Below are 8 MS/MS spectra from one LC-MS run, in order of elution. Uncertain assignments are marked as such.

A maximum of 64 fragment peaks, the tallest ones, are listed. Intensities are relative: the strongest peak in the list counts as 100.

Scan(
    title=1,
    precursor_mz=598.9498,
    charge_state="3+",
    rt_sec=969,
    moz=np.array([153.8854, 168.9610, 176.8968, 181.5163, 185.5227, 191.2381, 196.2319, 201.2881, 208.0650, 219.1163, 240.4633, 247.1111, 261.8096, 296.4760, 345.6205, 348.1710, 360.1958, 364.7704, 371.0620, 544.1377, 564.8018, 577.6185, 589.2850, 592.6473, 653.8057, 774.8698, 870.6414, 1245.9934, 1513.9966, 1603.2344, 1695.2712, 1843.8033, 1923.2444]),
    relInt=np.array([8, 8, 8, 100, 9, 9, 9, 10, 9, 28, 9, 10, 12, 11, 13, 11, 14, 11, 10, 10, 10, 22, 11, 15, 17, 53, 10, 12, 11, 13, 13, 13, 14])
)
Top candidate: M(ox)VLEEQM(ox)QEKAEAAR (confidence 0.90)
Fragment matches:
219.1163	a2
247.1111	b2
360.1958	b3
577.6185	precursor-64(3+)
589.2850	y10(2+)
653.8057	y11(2+)
774.8698	y13(2+)

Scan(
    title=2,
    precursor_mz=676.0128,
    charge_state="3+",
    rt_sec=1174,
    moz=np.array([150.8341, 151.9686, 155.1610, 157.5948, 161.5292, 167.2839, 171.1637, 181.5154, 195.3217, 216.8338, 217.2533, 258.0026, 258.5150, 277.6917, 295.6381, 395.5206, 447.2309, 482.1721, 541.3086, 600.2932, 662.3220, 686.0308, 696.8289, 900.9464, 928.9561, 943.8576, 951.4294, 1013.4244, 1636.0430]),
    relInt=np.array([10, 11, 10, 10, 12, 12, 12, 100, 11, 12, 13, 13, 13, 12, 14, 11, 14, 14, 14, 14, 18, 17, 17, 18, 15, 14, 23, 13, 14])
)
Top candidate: VRHQLPSGSITGMGSAAGGSR (confidence 0.60)
Fragment matches:
447.2309	y5
662.3220	y8
696.8289	y16(2+)
951.4294	y11

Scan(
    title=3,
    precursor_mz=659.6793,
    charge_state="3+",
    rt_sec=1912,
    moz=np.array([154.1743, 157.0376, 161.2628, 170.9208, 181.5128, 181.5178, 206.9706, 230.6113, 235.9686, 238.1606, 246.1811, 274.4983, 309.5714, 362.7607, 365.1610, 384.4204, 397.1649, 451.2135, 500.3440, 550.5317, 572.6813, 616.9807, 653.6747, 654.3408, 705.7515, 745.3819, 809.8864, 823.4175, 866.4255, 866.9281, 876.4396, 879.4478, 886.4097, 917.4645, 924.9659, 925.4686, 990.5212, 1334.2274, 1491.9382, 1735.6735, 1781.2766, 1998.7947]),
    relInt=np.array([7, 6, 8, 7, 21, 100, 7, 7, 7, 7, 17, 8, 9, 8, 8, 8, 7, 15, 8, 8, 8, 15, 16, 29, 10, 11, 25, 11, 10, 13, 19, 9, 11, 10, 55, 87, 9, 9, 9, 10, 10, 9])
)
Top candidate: KPGMTRDDLFNTNAGIVK (confidence 0.90)
Fragment matches:
246.1811	y2
451.2135	b8(2+)
616.9807	y17(3+)
653.6747	precursor-18(3+)
654.3408	b6-17
809.8864	b15(2+)
866.4255	b16(2+)
866.9281	b16(2+) isotope
876.4396	y16(2+)
924.9659	y17(2+)
925.4686	y17(2+) isotope

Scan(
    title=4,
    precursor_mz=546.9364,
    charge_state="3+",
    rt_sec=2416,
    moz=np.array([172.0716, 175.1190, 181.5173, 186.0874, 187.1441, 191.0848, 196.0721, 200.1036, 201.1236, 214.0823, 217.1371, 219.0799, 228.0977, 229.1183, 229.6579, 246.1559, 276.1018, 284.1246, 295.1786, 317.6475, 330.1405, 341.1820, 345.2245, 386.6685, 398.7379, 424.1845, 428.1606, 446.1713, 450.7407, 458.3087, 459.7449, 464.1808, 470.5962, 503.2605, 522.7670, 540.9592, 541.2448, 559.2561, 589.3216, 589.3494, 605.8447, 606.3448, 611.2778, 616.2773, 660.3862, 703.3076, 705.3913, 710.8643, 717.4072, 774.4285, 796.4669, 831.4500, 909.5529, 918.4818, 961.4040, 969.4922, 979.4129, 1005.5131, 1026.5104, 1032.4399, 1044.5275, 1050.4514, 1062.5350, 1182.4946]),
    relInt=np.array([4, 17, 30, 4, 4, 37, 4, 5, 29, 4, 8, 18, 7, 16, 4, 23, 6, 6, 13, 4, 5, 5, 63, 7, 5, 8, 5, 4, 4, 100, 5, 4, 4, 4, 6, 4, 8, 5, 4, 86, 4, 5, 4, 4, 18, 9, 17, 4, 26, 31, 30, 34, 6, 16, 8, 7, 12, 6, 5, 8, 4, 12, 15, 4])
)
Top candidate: SMGSTLGSSGGGAMLVAR (confidence 0.99)
Fragment matches:
172.0716	int(GGG)
175.1190	y1
186.0874	int(GGA)
191.0848	a2
219.0799	b2
229.6579	y4(2+)
246.1559	y2
276.1018	b3
295.1786	y5(2+)
345.2245	y3
446.1713	b5-18
450.7407	y10-18(2+)
458.3087	y4
459.7449	y10(2+)
464.1808	b5
503.2605	y11(2+)
522.7670	y12-18(2+)
559.2561	b6-18
589.3494	y5
616.2773	b7-18
660.3862	y6
703.3076	b8-18
710.8643	y16(2+)
717.4072	y7
774.4285	y8
831.4500	y9
918.4818	y10
961.4040	b12-18
979.4129	b12
1005.5131	y11
1032.4399	b13-18
1044.5275	y12-18
1050.4514	b13
1062.5350	y12

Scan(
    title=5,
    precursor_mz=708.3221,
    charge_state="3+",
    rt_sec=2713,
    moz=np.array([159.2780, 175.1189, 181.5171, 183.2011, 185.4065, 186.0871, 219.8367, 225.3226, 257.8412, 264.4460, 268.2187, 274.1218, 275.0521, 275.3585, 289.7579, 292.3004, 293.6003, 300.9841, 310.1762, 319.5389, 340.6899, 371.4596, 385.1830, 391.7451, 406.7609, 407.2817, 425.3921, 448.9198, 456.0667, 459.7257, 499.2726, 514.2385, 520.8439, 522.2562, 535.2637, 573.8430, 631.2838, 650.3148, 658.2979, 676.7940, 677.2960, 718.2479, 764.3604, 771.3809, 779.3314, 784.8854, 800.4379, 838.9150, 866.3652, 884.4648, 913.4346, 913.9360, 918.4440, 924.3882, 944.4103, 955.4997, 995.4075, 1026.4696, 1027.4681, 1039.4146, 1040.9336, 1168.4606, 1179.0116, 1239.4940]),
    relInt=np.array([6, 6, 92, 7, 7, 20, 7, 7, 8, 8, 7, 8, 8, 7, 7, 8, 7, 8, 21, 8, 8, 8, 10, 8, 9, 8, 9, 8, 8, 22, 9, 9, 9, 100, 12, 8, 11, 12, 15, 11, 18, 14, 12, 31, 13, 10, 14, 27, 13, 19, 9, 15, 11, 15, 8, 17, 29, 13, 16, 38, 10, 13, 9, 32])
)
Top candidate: GQAQLC(cam)ILAEDC(cam)NQPDYK (confidence 0.99)
Fragment matches:
186.0871	b2
310.1762	y2
385.1830	b4
522.2562	y4
650.3148	y5
658.2979	b6
676.7940	y11(2+)
677.2960	y11(2+) isotope
764.3604	y6
771.3809	b7
884.4648	b8
924.3882	y7
955.4997	b9
1039.4146	y8
1168.4606	y9
1239.4940	y10

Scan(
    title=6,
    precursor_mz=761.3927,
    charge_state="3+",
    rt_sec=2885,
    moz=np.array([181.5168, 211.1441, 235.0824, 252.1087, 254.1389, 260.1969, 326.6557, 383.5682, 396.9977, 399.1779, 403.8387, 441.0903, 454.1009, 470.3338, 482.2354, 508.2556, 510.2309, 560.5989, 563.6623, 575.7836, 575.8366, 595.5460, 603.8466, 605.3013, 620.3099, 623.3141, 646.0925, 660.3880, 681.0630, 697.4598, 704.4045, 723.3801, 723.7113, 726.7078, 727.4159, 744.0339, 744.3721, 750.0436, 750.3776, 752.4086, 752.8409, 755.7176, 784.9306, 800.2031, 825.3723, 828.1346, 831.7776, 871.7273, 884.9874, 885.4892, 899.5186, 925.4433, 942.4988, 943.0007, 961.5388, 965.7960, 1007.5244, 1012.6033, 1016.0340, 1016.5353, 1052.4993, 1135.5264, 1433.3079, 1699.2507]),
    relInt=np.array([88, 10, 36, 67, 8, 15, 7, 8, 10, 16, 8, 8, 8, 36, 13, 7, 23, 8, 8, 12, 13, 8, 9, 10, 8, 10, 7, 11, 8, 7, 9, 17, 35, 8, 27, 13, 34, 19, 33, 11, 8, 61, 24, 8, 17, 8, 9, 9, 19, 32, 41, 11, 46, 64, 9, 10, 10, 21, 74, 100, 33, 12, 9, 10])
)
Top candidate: NHFDSLDQVNNLREIQALR (confidence 0.90)
Fragment matches:
235.0824	b2-17
252.1087	b2
399.1779	b3
723.3801	y18(3+)
723.7113	y18(3+) isotope
727.4159	y12(2+)
755.7176	precursor-17(3+)
784.9306	y13(2+)
884.9874	y15(2+)
885.4892	y15(2+) isotope
942.4988	y16(2+)
943.0007	y16(2+) isotope
1007.5244	y17-17(2+)
1016.0340	y17(2+)
1016.5353	y17(2+) isotope

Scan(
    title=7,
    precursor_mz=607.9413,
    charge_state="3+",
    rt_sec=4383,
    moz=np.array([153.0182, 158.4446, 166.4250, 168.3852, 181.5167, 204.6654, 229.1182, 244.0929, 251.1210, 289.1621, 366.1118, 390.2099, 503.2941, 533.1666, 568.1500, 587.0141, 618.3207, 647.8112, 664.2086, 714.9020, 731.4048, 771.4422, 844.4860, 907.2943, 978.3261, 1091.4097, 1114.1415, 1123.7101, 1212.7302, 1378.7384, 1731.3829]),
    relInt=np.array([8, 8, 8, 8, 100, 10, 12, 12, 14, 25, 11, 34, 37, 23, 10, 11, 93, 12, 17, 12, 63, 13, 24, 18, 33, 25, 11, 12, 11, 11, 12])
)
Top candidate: ADC(cam)DAMQDALLDITGGR (confidence 0.99)
Fragment matches:
229.1182	int(LD)
244.0929	int(QD)
289.1621	y3
390.2099	y4
503.2941	y5
533.1666	b5
618.3207	y6
664.2086	b6
731.4048	y7
844.4860	y8
907.2943	b8
978.3261	b9
1091.4097	b10

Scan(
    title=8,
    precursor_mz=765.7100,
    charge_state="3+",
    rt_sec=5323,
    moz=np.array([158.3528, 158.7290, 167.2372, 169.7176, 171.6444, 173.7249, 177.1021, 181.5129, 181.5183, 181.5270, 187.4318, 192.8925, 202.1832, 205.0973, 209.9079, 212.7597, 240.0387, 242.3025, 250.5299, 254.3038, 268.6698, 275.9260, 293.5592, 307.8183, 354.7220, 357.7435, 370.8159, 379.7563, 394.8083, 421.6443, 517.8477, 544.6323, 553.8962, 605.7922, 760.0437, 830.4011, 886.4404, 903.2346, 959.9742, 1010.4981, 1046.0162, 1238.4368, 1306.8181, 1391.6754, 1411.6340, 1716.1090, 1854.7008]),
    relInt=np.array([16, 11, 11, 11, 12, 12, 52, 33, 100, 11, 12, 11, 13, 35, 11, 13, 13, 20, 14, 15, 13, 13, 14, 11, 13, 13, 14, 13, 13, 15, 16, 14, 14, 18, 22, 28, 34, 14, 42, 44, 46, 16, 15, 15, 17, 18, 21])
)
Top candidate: GFATFLDYEFREELTDLTK (confidence 0.60)
Fragment matches:
177.1021	a2
205.0973	b2
886.4404	y14(2+)
959.9742	y15(2+)
1010.4981	y16(2+)
1046.0162	y17(2+)

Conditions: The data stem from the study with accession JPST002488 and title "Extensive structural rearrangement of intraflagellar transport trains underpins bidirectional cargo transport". The specimen is from Chlamydomonas reinhardtii. The study determines the structure of retrograde intraflagellar transport trains in Chlamydomonas cilia using cryo-electron tomography and in situ cross-linking mass spectrometry. Cilia from a temperature-sensitive dynein-2 mutant, shifted to the restrictive temperature to enrich retrograde trains, were cross-linked with DSSO during deciliation. Size-exclusion fractions of the digest were analysed by LC-MS in two independent preparations. Experimental condition: strain: CC-4422 (dhc1b-3, mt+); genotype: dhc1b-3 temperature-sensitive dynein-2 heavy chain mutant; material: cilia; treatment: 34 °C for 10 hours, in situ DSSO cross-linking; medium: Tris-acetate-phosphate (TAP); extract: DSSO cross-linked peptides, size exclusion chromatography fraction; fraction: SEC C4. The peptides come from proteins digested with trypsin. Note that the instrument was Orbitrap Eclipse.